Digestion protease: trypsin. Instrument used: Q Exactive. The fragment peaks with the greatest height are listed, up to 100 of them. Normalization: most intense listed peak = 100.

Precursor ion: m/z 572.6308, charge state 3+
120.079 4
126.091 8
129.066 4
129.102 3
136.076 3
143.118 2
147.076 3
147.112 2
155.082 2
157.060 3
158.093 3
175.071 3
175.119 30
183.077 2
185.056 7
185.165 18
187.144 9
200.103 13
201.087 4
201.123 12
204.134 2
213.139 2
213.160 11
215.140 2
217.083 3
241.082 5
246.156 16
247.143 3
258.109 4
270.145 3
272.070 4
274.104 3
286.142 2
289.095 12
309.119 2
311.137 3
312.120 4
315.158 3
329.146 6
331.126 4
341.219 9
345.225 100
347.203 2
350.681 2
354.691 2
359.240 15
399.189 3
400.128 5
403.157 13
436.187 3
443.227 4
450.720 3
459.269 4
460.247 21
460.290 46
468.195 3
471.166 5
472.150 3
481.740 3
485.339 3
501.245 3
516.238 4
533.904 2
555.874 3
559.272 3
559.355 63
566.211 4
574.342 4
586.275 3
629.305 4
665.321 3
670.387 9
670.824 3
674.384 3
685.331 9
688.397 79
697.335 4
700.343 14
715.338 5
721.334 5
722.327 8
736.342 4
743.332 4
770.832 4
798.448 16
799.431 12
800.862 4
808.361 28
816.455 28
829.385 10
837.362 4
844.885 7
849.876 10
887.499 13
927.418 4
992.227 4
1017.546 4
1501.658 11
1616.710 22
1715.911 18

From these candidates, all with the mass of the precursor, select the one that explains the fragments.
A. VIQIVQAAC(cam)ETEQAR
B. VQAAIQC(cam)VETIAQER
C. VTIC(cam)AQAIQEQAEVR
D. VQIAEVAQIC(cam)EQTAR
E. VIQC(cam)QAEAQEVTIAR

Pick E, VIQC(cam)QAEAQEVTIAR.

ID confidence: very high
Identified fragments:
y1-NH3: 158.09
y1: 175.12
internal AE-H2O: 183.08
a2: 185.17
internal TI-CO: 187.14
internal QA: 200.10
internal AE: 201.09
internal VT: 201.12
b2: 213.16
internal TI: 215.14
y2: 246.16
internal QE: 258.11
internal QC(cam): 289.10
internal QAE: 329.15
b3: 341.22
y3: 359.24
y4: 460.29
b4: 501.25
y5: 559.36
b5: 629.31
y6-H2O: 670.39
y6: 688.40
b6: 700.34
y7-H2O: 798.45
y7-NH3: 799.43
y7: 816.46
b7: 829.39
y8: 887.50